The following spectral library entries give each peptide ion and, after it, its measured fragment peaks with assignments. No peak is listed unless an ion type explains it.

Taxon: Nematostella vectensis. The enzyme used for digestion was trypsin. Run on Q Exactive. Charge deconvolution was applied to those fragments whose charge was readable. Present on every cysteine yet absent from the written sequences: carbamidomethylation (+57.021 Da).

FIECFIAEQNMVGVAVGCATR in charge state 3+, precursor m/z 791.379
175.1190 9 y1
233.1652 15 a2
243.1092 9 QN internal
261.1591 10 b2
507.2263 4 y4
550.2346 4 b4
564.2550 51 y5
663.3224 35 y6
697.3043 6 b5
734.3615 50 y7
810.3893 24 b6
833.4255 7 y8
890.4498 100 y9
989.5131 45 y10
1010.4851 7 b8
1234.6200 6 y12
1252.5651 19 b10
1383.5990 6 b11
Certainty: 0.99